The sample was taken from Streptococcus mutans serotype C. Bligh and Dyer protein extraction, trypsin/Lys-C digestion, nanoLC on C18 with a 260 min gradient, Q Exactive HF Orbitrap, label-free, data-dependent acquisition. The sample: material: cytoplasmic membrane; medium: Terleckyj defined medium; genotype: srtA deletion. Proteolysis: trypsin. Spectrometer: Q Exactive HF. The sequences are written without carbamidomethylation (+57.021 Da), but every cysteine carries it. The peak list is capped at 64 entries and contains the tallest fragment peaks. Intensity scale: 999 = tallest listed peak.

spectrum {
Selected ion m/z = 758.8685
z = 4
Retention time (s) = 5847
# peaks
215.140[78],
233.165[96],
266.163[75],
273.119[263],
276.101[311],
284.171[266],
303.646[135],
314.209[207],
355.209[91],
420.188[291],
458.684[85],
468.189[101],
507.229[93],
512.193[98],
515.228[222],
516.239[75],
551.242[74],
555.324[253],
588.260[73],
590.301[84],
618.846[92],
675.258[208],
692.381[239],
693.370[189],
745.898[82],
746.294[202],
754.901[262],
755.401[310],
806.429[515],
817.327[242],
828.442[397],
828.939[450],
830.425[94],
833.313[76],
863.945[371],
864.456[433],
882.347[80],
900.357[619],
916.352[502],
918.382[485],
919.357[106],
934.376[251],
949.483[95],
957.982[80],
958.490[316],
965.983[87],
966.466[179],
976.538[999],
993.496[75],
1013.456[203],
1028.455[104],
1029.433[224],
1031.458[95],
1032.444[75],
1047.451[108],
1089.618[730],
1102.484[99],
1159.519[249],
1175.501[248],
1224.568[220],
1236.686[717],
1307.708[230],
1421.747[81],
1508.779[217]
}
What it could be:
- ENMHYAATLAGM[+15.9949]AFSNAFLGINHSLAHK (prob. 0.99)
Modifications: oxidation on M12 | Matched intensity: 69% | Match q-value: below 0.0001 | Protein: Aldehyde-alcohol dehydrogenase (adhE, A0AAX1K2M4) | Residues: 730-757 | Order taken from the database: E1-H4, G20-I21, S24-L25, H27-K28
Ions assigned:
mz,ion
284.171,y2 +HK
355.209,y3 +A
555.324,y5 +SL
692.381,y6 +H
806.429,y7 +N
976.538,y9 +GI
1089.618,y10 +L
1236.686,y11 +F
618.846,y11 2+
1307.708,y12 +A
1421.747,y13 +N
1508.779,y14 +S
754.901,y14 2+
828.442,y15 2+ +F
863.945,y16 2+ +A
965.983,y18 2+ +GM[+15.9949]
512.193,b4
675.258,b5 +Y
746.294,b6 +A
817.327,b7 +A
918.382,b8 +T
1031.458,b9 +L
516.239,b9 2+
1102.484,b10 +A
1159.519,b11 +G
266.163,y2-H2O
745.898,y14-H2O 2+
900.357,b8-H2O
1013.456,b9-H2O
507.229,b9-H2O 2+
215.140,internal-TL
273.119,internal-SNA
276.101,internal-AGM[+15.9949]
420.188,internal-AFSN
755.401,y14 2+ 13C
828.939,y15 2+ 13C